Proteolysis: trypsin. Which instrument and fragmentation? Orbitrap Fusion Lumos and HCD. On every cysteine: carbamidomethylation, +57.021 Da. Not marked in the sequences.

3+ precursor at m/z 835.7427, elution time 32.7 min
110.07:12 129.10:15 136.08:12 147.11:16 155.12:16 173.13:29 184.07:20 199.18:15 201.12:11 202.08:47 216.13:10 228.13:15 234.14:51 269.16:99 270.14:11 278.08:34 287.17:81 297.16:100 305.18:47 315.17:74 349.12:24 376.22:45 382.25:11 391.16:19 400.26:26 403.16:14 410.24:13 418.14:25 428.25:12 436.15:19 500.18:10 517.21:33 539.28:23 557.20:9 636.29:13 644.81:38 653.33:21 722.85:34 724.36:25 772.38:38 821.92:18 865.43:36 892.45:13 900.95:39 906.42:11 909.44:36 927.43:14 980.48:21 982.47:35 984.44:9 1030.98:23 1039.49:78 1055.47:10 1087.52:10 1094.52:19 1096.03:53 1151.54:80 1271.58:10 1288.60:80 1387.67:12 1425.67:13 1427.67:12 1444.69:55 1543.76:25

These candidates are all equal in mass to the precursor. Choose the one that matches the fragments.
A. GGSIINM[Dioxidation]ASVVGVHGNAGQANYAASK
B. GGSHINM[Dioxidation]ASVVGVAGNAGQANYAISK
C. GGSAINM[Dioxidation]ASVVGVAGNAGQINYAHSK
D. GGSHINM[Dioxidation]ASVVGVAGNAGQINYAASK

Choice A, GGSIINM[Dioxidation]ASVVGVHGNAGQANYAASK. Counting the matched b and y ions gives 28 for A, 3 for B, 3 for C and 8 for D.

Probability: 90%
Marked peaks:
| m/z | ion |
|---|---|
| 147.11 | y1 |
| 234.14 | y2 |
| 305.18 | y3 |
| 376.22 | y4 |
| 539.28 | y5 |
| 270.14 | y5^2 |
| 653.33 | y6 |
| 724.36 | y7 |
| 909.44 | y9 |
| 980.48 | y10 |
| 1094.52 | y11 |
| 1151.54 | y12 |
| 1288.60 | y13 |
| 644.81 | y13^2 |
| 1387.67 | y14 |
| 1444.69 | y15 |
| 722.85 | y15^2 |
| 1543.76 | y16 |
| 772.38 | y16^2 |
| 821.92 | y17^2 |
| 865.43 | y18^2 |
| 900.95 | y19^2 |
| 982.47 | y20^2 |
| 1039.49 | y21^2 |
| 1096.03 | y22^2 |
| 202.08 | b3 |
| 315.17 | b4 |
| 428.25 | b5 |
| 129.10 | y1-H2O |
| 216.13 | y2-H2O |
| 287.17 | y3-H2O |
| 636.29 | y6-NH3 |
| 1271.58 | y13-NH3 |
| 1427.67 | y15-NH3 |
| 892.45 | y19-NH3^2 |
| 1030.98 | y21-NH3^2 |
| 1087.52 | y22-NH3^2 |
| 184.07 | b3-H2O |
| 297.16 | b4-H2O |
| 410.24 | b5-H2O |
| 400.26 | a5 |
| 173.13 | int SI-CO |
| 201.12 | int SI |
| 228.13 | int IN |
| 278.08 | int NM[Dioxidation] |
| 349.12 | int NM[Dioxidation]A |
| 391.16 | int INM[Dioxidation] |
| 436.15 | int NM[Dioxidation]AS |
| 110.07 | imm(H) |
| 136.08 | imm(Y) |